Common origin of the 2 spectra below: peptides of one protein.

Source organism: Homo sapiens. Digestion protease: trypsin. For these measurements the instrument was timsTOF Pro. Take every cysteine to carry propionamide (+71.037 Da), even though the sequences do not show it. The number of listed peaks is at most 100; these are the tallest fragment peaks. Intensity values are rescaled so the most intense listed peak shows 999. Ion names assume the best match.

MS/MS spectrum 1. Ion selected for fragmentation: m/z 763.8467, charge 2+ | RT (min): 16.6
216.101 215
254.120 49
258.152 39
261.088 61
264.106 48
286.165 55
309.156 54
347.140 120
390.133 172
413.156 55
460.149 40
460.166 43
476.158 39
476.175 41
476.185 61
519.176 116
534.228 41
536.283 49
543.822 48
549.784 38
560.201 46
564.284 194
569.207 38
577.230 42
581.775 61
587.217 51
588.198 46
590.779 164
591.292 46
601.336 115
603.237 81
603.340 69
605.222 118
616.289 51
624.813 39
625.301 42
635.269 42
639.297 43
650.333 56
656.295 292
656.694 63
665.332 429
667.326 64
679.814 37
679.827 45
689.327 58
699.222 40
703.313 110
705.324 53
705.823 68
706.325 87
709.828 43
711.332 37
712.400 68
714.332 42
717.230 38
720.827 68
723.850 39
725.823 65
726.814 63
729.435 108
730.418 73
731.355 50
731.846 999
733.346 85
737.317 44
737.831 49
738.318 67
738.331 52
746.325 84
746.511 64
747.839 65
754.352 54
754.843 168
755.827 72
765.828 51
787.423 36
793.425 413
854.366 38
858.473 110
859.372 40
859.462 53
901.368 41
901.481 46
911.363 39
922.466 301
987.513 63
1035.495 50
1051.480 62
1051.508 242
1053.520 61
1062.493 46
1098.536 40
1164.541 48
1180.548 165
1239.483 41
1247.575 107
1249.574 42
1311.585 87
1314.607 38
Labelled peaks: 564.284 y4, 665.332 y5 +T, 793.425 y6 +K, 922.466 y7 +E, 1051.508 y8 +E, 1180.548 y9 +E, 590.779 y9²⁺, 1311.585 y10 +M, 656.295 y10²⁺, 216.101 b2 +SQ, 347.140 b3 +M, 476.185 b4 +E, 605.222 b5 +E, 1239.483 b10, 858.473 y7-CH4SO, 987.513 y8-CH4SO, 581.775 y9-H2O²⁺, 711.332 y11-H2O²⁺, 587.217 b5-H2O, 588.198 b5-NH3, 717.230 b6-NH3, 577.230 a5, 731.846 precursor-CH4SO²⁺, 754.843 precursor-H2O²⁺, 390.133 int. MEE, 519.176 int. MEEE
Ranking:
1) SQMEEEKTEM[+15.9949]IR, 99%

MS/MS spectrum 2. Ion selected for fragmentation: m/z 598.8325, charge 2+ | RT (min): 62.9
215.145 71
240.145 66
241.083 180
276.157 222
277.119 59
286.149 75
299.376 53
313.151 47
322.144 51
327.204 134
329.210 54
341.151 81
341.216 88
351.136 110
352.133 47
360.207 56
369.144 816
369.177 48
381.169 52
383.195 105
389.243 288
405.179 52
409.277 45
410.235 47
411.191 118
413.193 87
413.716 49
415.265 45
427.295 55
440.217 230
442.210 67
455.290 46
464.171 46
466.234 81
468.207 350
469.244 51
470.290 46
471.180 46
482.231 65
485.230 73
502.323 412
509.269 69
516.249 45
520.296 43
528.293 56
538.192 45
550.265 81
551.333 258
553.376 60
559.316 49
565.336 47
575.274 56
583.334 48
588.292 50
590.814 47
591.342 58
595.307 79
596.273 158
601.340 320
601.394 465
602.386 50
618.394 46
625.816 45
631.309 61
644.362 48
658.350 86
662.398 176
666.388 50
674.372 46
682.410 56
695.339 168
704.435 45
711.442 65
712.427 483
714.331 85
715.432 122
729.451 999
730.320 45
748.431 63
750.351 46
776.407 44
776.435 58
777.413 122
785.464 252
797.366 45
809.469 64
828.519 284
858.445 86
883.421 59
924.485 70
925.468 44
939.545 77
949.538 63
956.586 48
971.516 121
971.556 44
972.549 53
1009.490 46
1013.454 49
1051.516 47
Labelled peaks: 276.157 y2 +EK, 389.243 y3 +I, 502.323 y4 +L, 601.394 y5 +V, 729.451 y6 +Q, 828.519 y7 +V, 956.586 y8 +Q, 241.083 b2 +[-17.0265]-QE, 369.144 b3 +Q, 468.207 b4 +V, 596.273 b5 +Q, 695.339 b6 +V, 711.442 y6-H2O, 712.427 y6-NH3, 939.545 y8-NH3, 351.136 b3-H2O, 341.151 a3, 440.217 a4, 327.204 int. VQV, 455.290 int. VLIE
Ranking:
1) [-17.0265]-QEQVQVLIEK, 99%

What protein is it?
1-phosphatidylinositol 4,5-bisphosphate phosphodiesterase beta-1 (PLCB1, Q9NQ66).

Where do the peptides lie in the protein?
QEQVQVLIEK (268-277), SQMEEEKTEMIR (1089-1100).

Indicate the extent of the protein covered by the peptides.
2%, that is 22 of 1216 residues.